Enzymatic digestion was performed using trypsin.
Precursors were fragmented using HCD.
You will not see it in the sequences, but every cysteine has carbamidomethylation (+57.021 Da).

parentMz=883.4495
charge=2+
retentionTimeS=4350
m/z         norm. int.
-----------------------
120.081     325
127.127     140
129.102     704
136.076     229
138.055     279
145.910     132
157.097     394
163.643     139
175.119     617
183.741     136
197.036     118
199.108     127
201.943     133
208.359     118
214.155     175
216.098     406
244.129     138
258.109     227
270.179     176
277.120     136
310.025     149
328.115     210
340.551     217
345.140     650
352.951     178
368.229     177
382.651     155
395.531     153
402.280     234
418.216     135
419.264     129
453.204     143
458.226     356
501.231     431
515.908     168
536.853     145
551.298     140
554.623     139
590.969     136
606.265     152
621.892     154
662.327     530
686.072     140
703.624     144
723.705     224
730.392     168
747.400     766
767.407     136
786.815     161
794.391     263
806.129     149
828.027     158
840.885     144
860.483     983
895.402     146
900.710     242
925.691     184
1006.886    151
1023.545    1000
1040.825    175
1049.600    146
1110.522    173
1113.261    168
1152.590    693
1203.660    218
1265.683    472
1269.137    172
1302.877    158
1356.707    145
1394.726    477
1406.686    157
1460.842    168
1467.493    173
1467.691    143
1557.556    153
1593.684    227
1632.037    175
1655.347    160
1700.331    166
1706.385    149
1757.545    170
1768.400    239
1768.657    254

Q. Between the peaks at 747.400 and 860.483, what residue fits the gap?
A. Gap: 113.083 | Match: leucine or isoleucine (L/I) | Residue mass: 113.084

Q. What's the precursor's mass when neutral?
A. The neutral mass is 1764.884 Da, from (m/z − 1.00728) × 2.

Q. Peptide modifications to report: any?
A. Modified: yes (carbamylation on the N-terminus).

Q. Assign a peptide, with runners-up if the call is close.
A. [+43.0058]-LSQELEYLTEDVKR
Confidence: very strong, 99%

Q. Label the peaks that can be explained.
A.
mz,ion
1023.545,y8
860.483,y7
747.400,y6
129.102,a1
1152.590,y9
345.140,SQE internal
175.119,y1
1394.726,y11
1265.683,y10
501.231,b4
157.097,b1
458.226,SQEL internal
402.280,y3
136.076,imm Y
244.129,b2